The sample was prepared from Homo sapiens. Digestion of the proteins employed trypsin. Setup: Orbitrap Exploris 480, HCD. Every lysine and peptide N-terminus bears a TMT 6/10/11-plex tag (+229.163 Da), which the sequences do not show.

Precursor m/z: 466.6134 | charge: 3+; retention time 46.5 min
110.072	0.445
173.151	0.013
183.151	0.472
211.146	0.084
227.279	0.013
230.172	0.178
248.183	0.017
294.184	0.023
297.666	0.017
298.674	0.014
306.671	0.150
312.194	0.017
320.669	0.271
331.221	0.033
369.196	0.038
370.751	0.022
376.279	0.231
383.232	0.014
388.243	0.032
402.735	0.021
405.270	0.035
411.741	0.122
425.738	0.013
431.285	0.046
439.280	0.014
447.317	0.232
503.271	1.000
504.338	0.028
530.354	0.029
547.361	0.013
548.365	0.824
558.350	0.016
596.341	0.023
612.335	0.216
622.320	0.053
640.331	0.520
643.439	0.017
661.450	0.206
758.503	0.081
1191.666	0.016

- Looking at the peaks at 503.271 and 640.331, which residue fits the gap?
  For a gap of 137.060, the match is histidine (H), with residue mass 137.059.

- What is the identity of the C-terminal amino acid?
  K = lysine.

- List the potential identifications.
  TGDHPITAK (0.99)

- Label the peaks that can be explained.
  110.07 [Imm-H]; 183.15 [int(PI-CO)]; 211.15 [int(PI)]; 230.17 [cleaved tag]; 294.18 [int(PIT-H2O)]; 312.19 [int(PIT)]; 320.67 [b(4)^2+]; 331.22 [b(1)]; 369.20 [b(5)^2+]; 370.75 [y(5)-H2O^2+]; 376.28 [y(1)]; 383.23 [int(PITA)]; 388.24 [b(2)]; 425.74 [b(6)^2+]; 439.28 [y(6)-H2O^2+]; 447.32 [y(2)]; 503.27 [b(3)]; 530.35 [y(3)-H2O]; 548.37 [y(3)]; 612.34 [a(4)]; 622.32 [b(4)-H2O]; 640.33 [b(4)]; 643.44 [y(4)-H2O]; 661.45 [y(4)]; 758.50 [y(5)]

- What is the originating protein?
  Sodium/potassium-transporting ATPase subunit alpha-1 (ATP1A1, P05023), residues 617 to 625 (shared; other genes: 5).

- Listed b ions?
  b1, b2, b3, b4, b5 and b6.

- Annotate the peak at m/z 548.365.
  Assignment for m/z 548.365: y(3), i.e. the last 3 residues (TAK), charge 1+.